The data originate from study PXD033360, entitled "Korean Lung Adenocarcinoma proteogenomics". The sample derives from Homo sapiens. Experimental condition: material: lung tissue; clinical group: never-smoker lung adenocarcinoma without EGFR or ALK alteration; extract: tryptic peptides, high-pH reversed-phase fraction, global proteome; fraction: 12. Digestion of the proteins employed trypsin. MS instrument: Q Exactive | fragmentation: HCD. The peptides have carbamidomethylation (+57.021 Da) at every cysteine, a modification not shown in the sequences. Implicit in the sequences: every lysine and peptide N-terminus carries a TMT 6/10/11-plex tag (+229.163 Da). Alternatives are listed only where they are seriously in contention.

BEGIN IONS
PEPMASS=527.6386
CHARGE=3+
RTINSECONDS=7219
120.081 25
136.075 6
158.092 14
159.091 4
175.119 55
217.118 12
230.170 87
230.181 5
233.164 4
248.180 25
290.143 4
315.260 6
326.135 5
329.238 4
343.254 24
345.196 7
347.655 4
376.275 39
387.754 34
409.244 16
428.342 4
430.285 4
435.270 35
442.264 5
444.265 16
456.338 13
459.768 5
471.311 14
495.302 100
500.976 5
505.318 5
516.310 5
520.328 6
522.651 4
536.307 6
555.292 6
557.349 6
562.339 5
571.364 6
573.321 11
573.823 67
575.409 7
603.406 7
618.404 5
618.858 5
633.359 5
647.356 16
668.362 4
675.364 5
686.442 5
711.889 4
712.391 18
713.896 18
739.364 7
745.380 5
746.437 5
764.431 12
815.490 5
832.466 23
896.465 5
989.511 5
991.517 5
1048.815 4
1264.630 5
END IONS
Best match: DKDTLDFIR [99%]
Modified residues: only the fixed ones | Cleavages seen: 7 of 8 | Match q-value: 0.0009 | Order not shown by the fragments: K2-D3
Matched peaks: 120.081 imm(F) | 158.092 y1-NH3 | 175.119 y1 | 230.170 whole tag | 345.196 b1 | 409.244 b3(2+) | 435.270 y3 | 459.768 b4(2+) | 516.310 b5(2+) | 573.823 b6(2+) | 618.858 y8(2+) | 647.356 b7(2+) | 764.431 y6